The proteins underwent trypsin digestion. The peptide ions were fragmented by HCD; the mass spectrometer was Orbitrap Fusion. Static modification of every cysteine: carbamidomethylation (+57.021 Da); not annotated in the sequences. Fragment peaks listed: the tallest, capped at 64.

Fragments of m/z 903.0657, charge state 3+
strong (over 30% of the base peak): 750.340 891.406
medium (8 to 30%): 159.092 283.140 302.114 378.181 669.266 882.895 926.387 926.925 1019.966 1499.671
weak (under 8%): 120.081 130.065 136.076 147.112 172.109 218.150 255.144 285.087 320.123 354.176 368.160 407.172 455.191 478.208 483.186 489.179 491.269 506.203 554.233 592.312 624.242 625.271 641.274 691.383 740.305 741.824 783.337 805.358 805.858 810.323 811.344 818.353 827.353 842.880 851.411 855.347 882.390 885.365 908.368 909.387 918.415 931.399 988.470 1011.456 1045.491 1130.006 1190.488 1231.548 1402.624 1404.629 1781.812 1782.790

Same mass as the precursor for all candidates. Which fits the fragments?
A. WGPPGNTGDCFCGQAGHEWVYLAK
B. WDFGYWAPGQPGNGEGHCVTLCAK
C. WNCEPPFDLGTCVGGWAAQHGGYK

Answer: B
b and y ions matched to peaks: 3 for A, 24 for B and 1 for C.

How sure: 99%
Fragment assignments: 120.081 = imm. F; 136.076 = imm. Y; 147.112 = y(1); 159.092 = imm. W; 218.150 = y(2); 283.140 = int PGQ; 302.114 = b(2); 320.123 = int DFG; 354.176 = int APGQ; 368.160 = int FGY; 378.181 = y(3); 407.172 = int GYW; 455.191 = int PGNGE; 478.208 = a(4); 483.186 = int DFGY; 491.269 = y(4); 506.203 = b(4); 592.312 = y(5); 641.274 = a(5); 669.266 = b(5); 691.383 = y(6); 741.824 = y(14)-NH3++; 750.340 = y(14)++; 805.358 = y(15)-H2O++; 805.858 = y(15)-NH3++; 827.353 = a(6); 842.880 = y(16)++; 851.411 = y(7); 855.347 = b(6); 882.895 = y(17)-NH3++; 891.406 = y(17)++; 908.368 = b(7)-H2O; 918.415 = y(18)-NH3++; 926.387 = b(7); 926.925 = y(18)++; 988.470 = y(8); 1011.456 = y(19)-NH3++; 1019.966 = y(19)++; 1045.491 = y(9); 1130.006 = y(21)++; 1231.548 = y(11); 1402.624 = y(13); 1499.671 = y(14); 1781.812 = y(17)